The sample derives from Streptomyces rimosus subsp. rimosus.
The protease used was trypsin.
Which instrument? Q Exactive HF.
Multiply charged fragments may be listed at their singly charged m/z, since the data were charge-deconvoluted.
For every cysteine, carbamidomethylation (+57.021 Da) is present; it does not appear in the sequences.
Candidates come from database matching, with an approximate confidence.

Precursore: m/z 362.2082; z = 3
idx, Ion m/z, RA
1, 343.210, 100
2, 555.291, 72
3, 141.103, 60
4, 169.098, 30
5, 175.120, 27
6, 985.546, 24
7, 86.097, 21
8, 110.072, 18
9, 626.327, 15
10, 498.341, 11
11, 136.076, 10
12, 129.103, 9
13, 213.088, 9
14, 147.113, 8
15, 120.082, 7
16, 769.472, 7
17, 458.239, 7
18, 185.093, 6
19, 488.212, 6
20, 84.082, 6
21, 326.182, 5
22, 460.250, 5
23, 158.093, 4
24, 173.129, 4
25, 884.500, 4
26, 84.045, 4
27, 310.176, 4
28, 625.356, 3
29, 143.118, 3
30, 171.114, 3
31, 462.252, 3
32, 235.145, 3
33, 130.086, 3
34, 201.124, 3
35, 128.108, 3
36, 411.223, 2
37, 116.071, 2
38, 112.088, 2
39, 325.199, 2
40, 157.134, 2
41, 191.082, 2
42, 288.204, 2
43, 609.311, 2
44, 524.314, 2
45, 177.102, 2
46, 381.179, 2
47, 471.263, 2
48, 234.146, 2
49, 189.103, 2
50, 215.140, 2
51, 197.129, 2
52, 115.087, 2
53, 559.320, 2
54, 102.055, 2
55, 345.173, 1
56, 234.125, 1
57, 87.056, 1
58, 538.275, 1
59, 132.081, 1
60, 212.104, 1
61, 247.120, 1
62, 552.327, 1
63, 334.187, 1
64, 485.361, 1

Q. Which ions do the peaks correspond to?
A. y1 +R (175.120), y2 +L (288.204), y4 +PL (498.341), y6 +RD (769.472), y7 +D (884.500), y8 +T (985.546), b2 +VT (201.124), y1-NH3 (158.093), a2 (173.129), L/I immonium (86.097), R-NH3 immonium (112.088)

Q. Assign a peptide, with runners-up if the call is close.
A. VTDRDPLLR
Match confidence: very high, 99%
Alternative assignments: nothing close

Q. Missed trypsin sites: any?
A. The count is 1, after R4.

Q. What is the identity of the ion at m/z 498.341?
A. Identity of m/z 498.341: y4 - the last 4 residues (PLLR), charge 1+.